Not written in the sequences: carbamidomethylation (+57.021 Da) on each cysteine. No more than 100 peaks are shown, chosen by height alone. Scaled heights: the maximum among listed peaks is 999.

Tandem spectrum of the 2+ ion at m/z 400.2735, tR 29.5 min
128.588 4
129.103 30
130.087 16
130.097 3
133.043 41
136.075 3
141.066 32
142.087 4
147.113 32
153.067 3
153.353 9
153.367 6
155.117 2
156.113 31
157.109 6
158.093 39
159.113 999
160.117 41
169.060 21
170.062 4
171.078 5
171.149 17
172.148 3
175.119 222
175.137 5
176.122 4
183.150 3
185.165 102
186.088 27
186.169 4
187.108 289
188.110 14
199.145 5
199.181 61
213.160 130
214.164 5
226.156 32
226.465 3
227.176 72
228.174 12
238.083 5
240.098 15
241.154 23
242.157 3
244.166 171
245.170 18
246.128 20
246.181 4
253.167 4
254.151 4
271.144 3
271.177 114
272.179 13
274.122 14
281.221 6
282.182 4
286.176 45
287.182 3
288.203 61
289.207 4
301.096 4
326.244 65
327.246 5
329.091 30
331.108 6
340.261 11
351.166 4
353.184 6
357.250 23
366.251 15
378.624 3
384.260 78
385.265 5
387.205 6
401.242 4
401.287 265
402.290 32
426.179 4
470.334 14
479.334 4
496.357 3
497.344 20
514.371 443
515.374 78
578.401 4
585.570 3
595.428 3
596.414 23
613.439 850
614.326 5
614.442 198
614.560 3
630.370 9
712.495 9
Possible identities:
- SVVLLLR (confidence 90%)
PTMs: none
Calculated mass: 798.5327 Da
Precursor mass error: -0.3 ppm
Intensity explained: 79%
Backbone bonds with an ion: 4 of 6
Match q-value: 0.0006
Observed mass: 798.532 Da
Termini: one end was not made by the enzyme
Residues the ladder does not order: S1-V2
Marked peaks: [(157.109, "y1-H2O"), (158.093, "y1-NH3"), (159.113, "a2"), (160.117, "a2 M+1"), (171.149, "internal VV-CO"), (175.119, "y1"), (176.122, "y1 M+1"), (185.165, "internal VL-CO"), (186.169, "internal VL-CO M+1"), (187.108, "b2"), (188.110, "b2 M+1"), (199.145, "internal VV"), (199.181, "internal LL-CO"), (213.160, "internal VL"), (214.164, "internal VL M+1"), (227.176, "internal LL"), (271.177, "y2-NH3"), (272.179, "y2-NH3 M+1"), (286.176, "b3"), (287.182, "b3 M+1"), (288.203, "y2"), (289.207, "y2 M+1"), (326.244, "internal VLL"), (327.246, "internal VLL M+1"), (340.261, "internal LLL"), (384.260, "y3-NH3"), (385.265, "y3-NH3 M+1"), (496.357, "y4-H2O"), (497.344, "y4-NH3"), (514.371, "y4"), (515.374, "y4 M+1"), (596.414, "y5-NH3"), (613.439, "y5"), (614.442, "y5 M+1")]

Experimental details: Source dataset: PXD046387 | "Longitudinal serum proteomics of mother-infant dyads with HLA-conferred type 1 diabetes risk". The sample originates from Homo sapiens. Sample conditions: material: serum; clinical group: HLA-conferred type 1 diabetes risk. Peptides were produced with trypsin as the protease. Tandem mass spectra were obtained on Q Exactive HF by means of HCD fragmentation.